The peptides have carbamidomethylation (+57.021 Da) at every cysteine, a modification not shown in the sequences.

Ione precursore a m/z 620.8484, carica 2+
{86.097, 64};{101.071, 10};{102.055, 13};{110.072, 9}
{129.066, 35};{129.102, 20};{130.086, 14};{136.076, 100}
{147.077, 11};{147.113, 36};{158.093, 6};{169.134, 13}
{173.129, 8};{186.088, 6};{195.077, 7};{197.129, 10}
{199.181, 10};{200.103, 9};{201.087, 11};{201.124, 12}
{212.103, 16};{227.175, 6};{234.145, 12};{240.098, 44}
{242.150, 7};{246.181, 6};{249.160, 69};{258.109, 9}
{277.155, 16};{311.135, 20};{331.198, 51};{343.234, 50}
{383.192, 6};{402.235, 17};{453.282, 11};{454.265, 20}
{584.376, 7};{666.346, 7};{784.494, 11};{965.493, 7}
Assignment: EQAQSLIQPVK
Confidence: confident, 99%
Formula: C54H93N15O18 | Monoisotopic mass: 1239.6823 Da | Mass error: -0.0 ppm | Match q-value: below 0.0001 | Neutral mass: 1239.682 Da
Interpreted peaks: 147.113 [y1], 246.181 [y2], 343.234 [y3], 584.376 [y5], 784.494 [y7], 258.109 [b2], 129.102 [y1-H2O], 130.086 [y1-NH3], 453.282 [y4-H2O], 454.265 [y4-NH3], 240.098 [b2-H2O], 311.135 [b3-H2O], 102.055 [a1], 86.097 [L/I immonium], 101.071 [Q immonium]

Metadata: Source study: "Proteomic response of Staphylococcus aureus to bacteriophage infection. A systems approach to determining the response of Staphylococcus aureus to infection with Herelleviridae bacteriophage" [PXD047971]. The biological material was derived from Staphylococcus aureus. Experimental condition: strain: SA191REV (sequence type 239); material: cells; medium: LB. Protein cleavage by trypsin. Measured on Q Exactive HF.